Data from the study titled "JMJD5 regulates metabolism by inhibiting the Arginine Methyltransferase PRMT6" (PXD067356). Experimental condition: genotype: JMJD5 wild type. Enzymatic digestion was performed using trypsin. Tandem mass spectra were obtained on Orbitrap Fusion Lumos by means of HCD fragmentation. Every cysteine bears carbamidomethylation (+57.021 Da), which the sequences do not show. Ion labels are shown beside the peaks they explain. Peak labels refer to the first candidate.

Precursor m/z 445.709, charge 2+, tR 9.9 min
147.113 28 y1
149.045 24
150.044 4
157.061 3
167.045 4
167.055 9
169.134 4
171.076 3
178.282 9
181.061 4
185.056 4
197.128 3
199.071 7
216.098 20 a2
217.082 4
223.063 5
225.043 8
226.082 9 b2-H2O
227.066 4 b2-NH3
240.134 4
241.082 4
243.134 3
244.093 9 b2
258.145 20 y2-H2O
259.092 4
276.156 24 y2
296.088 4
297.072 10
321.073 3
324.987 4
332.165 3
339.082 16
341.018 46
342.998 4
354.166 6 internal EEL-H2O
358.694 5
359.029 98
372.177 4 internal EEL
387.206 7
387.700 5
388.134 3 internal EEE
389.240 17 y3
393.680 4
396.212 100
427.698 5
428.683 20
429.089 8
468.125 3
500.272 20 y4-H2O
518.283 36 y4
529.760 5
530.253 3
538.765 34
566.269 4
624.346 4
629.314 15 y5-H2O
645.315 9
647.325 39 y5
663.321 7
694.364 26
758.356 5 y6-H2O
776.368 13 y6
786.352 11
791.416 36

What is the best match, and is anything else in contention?
NEEELEK [0.99]

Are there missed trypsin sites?
No.

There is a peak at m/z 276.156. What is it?
m/z: 276.156 | Ion: y2 | Description: the last 2 residues (EK), charge 1+

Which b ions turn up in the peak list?
b2.

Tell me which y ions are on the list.
y1, y2, y3, y4, y5 and y6.